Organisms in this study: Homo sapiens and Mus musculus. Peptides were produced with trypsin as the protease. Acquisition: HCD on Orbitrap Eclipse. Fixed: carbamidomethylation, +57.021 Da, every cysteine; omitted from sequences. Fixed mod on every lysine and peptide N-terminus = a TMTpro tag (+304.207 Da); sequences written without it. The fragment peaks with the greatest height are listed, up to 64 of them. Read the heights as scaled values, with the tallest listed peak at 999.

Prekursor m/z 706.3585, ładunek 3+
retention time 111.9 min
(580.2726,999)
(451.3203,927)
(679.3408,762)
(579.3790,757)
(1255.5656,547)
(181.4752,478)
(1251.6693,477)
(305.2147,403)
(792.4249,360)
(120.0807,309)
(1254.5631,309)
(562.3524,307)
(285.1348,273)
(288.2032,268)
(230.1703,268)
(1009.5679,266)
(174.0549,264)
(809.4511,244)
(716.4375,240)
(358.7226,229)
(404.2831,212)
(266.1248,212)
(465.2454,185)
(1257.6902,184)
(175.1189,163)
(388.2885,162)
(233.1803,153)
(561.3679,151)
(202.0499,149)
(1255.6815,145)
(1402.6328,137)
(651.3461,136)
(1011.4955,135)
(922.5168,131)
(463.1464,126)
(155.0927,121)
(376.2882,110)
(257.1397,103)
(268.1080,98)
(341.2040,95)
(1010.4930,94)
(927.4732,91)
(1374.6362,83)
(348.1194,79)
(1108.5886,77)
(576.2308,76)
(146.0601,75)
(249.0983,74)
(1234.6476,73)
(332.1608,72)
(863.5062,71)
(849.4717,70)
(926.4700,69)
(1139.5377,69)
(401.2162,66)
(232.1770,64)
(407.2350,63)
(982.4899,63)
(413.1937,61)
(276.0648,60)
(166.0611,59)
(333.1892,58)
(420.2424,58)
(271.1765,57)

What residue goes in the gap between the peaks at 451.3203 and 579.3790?
Gap: 128.0587 | Match: glutamine (Q) | Residue mass: 128.0586

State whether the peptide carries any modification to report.
Yes. On the peptide: dioxidation on W5.

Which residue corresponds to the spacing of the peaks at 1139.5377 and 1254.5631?
The gap is 115.0254, which matches aspartate (D), residue mass 115.0269.

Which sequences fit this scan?
CDVLW[Dioxidation]EDFHQK
Confidence: 90%

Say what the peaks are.
120.0807  immonium F
257.1397  FH-CO internal
266.1248  HQ internal
285.1348  FH internal
305.2147  whole tag
332.1608  LW[Dioxidation] internal
348.1194  W[Dioxidation]E internal
358.7226  y3^2+
413.1937  FHQ internal
451.3203  y1
463.1464  W[Dioxidation]ED internal
465.2454  b1
561.3679  y2-H2O
562.3524  y2-NH3
576.2308  LW[Dioxidation]ED internal
579.3790  y2
580.2726  b2
651.3461  a3
679.3408  b3
716.4375  y3
792.4249  b4
863.5062  y4
1010.4930  b5
1139.5377  b6
1254.5631  b7